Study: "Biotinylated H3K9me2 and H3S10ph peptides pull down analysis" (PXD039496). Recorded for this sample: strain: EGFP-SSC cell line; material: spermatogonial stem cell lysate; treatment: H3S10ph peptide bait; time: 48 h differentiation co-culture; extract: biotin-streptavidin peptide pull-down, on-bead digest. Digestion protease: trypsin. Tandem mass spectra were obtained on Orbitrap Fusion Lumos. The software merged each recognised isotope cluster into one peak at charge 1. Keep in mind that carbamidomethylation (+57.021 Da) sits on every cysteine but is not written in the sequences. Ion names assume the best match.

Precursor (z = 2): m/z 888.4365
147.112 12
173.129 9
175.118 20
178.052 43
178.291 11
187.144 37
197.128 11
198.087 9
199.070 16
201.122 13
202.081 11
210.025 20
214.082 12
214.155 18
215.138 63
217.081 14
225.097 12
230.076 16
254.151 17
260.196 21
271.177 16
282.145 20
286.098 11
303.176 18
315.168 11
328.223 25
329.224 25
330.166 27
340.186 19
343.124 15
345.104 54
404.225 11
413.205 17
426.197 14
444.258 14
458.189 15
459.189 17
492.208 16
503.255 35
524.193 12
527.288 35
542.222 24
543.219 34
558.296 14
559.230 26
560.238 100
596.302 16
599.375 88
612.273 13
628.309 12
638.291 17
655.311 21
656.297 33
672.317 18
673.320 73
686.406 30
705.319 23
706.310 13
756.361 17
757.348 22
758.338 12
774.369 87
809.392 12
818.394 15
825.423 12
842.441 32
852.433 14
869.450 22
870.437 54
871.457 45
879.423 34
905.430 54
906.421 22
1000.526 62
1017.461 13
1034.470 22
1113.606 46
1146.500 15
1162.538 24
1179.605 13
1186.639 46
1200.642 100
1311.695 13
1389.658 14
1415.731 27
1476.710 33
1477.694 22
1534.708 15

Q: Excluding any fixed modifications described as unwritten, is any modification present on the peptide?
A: No modifications to list.

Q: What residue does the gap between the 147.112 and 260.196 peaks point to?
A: Delta = 113.084; match: leucine or isoleucine (L/I) (residue mass 113.084).

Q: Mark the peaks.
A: 147.112: y1; 260.196: y2; 599.375: y5; 686.406: y6; 1000.526: y9; 1113.606: y10; 1200.642: y11; 1415.731: y13; 214.082: b3-H2O; 343.124: b4-H2O; 879.423: precursor-H2O++; 330.166: SLE internal; 340.186: PEI internal

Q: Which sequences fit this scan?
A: GSSESQSLENASPEILK - confident, 99%

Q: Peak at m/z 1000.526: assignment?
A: m/z 1000.526 = y9; the last 9 residues (ENASPEILK), charge 1+.

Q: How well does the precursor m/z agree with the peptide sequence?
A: By calculation the m/z is 888.4365, which means an error of 0.0 ppm.